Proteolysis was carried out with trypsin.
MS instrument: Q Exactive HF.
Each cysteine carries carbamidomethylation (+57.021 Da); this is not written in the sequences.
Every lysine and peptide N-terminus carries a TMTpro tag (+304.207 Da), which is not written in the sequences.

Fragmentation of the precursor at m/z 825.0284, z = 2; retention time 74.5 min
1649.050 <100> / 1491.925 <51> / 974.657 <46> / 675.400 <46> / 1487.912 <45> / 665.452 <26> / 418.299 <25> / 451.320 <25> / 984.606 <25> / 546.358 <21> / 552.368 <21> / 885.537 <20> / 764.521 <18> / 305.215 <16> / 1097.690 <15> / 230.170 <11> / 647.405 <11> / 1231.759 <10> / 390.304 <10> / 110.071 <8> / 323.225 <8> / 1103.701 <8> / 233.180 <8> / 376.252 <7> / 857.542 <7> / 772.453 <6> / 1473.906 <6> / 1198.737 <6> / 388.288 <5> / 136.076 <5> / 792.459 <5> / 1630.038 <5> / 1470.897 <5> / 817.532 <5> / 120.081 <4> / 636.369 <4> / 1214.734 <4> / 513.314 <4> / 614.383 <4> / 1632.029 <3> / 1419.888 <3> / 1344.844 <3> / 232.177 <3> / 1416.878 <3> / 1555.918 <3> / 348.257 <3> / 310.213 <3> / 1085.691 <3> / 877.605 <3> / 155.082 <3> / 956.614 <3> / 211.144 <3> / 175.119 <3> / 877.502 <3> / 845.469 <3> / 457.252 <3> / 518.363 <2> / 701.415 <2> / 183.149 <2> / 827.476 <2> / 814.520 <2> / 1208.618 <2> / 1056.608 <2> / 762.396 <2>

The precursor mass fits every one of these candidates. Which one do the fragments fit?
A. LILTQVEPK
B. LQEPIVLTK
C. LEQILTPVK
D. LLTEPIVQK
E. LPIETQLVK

Answer: B, LQEPIVLTK. b and y ions matched in the spectrum: 4 for A, 16 for B, 6 for C, 4 for D and 4 for E.

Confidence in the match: firm, 99%
Interpreted peaks: 1649.050: precursor; 974.657: y6; 675.400: b3; 665.452: y3; 418.299: b1; 451.320: y1; 984.606: b6; 546.358: b2; 552.368: y2; 885.537: b5; 764.521: y4; 305.215: tag ion; 1097.690: b7; 647.405: a3; 1231.759: y8; 390.304: a1; 1103.701: y7; 857.542: a5; 772.453: b4; 1198.737: b8; 1214.734: y8-17; 310.213: int(PIV); 1085.691: y7-18; 877.605: y5; 956.614: a6; 211.144: int(PI); 518.363: a2; 183.149: int(PI-28)